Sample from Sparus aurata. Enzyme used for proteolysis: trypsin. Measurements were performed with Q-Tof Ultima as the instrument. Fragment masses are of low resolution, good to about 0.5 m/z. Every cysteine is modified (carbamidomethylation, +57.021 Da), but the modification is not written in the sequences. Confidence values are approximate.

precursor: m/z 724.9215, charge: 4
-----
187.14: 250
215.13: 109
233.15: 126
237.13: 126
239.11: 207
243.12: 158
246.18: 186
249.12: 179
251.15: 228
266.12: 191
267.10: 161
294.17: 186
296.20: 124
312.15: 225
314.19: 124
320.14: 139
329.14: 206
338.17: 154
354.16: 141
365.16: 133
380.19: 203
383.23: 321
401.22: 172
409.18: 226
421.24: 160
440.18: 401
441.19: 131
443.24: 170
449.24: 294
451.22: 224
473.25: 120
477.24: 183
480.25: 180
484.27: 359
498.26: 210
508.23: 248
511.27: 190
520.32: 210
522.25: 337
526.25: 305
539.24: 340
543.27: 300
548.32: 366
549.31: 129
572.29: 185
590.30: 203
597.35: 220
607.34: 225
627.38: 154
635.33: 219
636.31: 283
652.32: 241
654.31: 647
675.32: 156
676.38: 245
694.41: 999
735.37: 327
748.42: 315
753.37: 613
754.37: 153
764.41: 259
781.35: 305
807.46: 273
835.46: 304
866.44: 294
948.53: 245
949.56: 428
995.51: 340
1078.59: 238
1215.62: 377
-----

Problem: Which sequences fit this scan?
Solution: TLSSHQVIEFLSLLLHEAALPLTHVK (0.99)

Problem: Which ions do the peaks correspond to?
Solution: {"y2": 246.18, "y3": 383.23, "y4": 484.27, "y5": 597.35, "y6": 694.41, "y7": 807.46, "y9": 949.56, "y10": 1078.59, "y11": 1215.62, "y15^3+": 548.32, "y20^3+": 748.42, "b2": 215.13, "b5": 526.25, "b6": 654.31, "b7": 753.37, "b8": 866.44, "b9": 995.51, "b16^3+": 607.34, "y6-H2O": 676.38, "b5-H2O": 508.23, "b6-H2O": 636.31, "a2": 187.14, "b9^2+ or a5": 498.26, "b7-H2O or b20^3+": 735.37, "b7 isotope": 754.37}

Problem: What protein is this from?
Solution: Leukotriene A(4) hydrolase (LTA4H, A0A671UCF5), residues 491 to 516.

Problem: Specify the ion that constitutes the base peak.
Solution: That peak, m/z 694.41, is y6: the last 6 residues (PLTHVK), charge 1+.

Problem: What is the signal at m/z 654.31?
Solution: The signal at m/z 654.31 is annotated b6: the first 6 residues (TLSSHQ), charge 1+.